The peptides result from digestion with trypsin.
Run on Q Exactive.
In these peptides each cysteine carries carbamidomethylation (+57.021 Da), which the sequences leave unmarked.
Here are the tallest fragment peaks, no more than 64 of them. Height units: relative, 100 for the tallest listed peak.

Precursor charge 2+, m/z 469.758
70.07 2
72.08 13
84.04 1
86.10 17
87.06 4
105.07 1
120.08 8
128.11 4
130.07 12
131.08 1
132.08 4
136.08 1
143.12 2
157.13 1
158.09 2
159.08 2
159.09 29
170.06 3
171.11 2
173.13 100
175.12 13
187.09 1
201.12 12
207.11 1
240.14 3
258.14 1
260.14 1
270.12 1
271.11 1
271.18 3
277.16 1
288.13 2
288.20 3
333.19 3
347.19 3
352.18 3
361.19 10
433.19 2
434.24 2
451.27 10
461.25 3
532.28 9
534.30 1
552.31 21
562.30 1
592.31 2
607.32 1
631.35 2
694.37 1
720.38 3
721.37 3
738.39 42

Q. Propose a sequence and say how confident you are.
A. SIWTYLR - 99%

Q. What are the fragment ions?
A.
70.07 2 ?
72.08 13 ?
84.04 1 ?
86.10 17 L/I immonium
87.06 4 ?
105.07 1 ?
120.08 8 ?
128.11 4 ?
130.07 12 ?
131.08 1 ?
132.08 4 ?
136.08 1 Y immonium
143.12 2 ?
157.13 1 ?
158.09 2 y1-NH3+
159.08 2 ?
159.09 29 W immonium
170.06 3 ?
171.11 2 ?
173.13 100 a2+
175.12 13 y1+
187.09 1 ?
201.12 12 b2+
207.11 1 ?
240.14 3 ?
258.14 1 ?
260.14 1 int WT-CO
270.12 1 int WT-H2O
271.11 1 ?
271.18 3 y2-NH3+
277.16 1 int YL
288.13 2 int WT
288.20 3 y2+
333.19 3 ?
347.19 3 ?
352.18 3 ?
361.19 10 y5-NH3++
433.19 2 ?
434.24 2 y3-NH3+
451.27 10 y3+
461.25 3 p-NH3++
532.28 9 ?
534.30 1 y4-H2O+
552.31 21 y4+
562.30 1 ?
592.31 2 ?
607.32 1 ?
631.35 2 ?
694.37 1 ?
720.38 3 y5-H2O+
721.37 3 y5-NH3+
738.39 42 y5+
Looks chimeric with: ASVVALSFVAQSAR (3+, m/z 469.26): b2+ 159.08, b3+ 258.14, y3+ 333.19, y5+ 532.28, y6+ 631.35